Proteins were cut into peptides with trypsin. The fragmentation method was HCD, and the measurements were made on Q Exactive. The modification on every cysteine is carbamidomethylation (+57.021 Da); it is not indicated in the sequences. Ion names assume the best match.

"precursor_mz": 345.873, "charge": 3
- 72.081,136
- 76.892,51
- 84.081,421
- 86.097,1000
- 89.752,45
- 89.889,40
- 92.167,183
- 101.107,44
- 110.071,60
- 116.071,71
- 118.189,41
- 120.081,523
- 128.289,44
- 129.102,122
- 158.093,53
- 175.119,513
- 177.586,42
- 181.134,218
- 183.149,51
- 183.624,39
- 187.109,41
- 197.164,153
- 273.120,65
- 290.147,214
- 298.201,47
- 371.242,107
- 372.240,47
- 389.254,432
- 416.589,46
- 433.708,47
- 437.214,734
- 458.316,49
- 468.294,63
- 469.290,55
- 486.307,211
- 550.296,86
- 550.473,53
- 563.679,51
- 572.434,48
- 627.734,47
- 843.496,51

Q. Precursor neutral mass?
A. A neutral mass of 1034.597 Da follows from (m/z − 1.00728) × 3.

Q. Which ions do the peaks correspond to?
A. 84.08 (imm. K-NH3), 86.10 (imm. L/I), 101.11 (a1), 120.08 (imm. F), 158.09 (y1-NH3), 175.12 (y1), 273.12 (y2-NH3), 290.15 (y2), 371.24 (b3-H2O), 389.25 (b3), 437.21 (y3), 458.32 (a4), 468.29 (b4-H2O), 486.31 (b4), 550.30 (y4)

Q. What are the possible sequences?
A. KFLPLFDR, probability 0.99

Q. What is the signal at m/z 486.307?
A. That's b4 at m/z 486.307, in other words the first 4 residues (KFLP), charge 1+.

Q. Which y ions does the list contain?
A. y1, y2, y3 and y4.

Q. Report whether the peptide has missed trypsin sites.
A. The sequence shows 1: after K1.